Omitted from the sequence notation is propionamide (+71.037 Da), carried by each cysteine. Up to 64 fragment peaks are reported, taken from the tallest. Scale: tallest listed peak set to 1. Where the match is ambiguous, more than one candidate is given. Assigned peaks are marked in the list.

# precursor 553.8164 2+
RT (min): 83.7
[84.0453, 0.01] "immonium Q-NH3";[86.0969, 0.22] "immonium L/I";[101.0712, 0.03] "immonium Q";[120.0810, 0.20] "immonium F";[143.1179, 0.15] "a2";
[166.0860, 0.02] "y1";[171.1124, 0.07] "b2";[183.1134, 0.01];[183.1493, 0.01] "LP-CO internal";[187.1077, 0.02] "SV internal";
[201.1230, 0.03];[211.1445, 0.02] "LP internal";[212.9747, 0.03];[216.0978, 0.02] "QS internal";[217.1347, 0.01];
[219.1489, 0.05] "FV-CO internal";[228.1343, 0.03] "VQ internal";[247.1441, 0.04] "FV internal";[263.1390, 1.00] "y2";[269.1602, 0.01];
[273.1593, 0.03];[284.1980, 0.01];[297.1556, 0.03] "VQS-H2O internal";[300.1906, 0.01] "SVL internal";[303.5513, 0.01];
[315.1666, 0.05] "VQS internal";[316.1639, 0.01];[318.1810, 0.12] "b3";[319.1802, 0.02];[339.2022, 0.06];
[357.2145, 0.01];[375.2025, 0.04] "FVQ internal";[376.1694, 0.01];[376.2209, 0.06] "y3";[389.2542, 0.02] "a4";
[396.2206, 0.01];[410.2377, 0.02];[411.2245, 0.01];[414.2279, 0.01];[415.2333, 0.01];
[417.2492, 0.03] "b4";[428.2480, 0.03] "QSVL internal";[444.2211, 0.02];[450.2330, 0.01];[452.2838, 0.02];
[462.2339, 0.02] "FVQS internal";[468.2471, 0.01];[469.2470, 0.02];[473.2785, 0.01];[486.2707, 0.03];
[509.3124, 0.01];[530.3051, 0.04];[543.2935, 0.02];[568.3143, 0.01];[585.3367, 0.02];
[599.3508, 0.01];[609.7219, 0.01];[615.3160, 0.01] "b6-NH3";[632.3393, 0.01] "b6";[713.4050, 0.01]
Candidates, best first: {"GIFVQSVLPF": "high"}
Calculated monoisotopic mass: 1105.6172 Da
Explained intensity: 79%
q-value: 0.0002
From protein: Very-long-chain 3-oxoacyl-CoA reductase (HSD17B12, F6RBM0)
Protein's organism: Bos taurus
Measured neutral mass: 1105.618 Da
Termini: one end was not made by the enzyme

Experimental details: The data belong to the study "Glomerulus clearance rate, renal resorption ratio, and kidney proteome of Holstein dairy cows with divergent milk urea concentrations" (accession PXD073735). Sample source (organism): Bos taurus. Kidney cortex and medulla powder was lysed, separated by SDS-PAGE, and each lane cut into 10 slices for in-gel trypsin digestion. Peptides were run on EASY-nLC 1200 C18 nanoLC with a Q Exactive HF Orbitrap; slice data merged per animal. The sample: strain: German Holstein; material: kidney cortex and medulla; medium: total mixed ration, 15% crude protein. Proteins were proteolysed with trypsin. Data acquired on Q Exactive HF.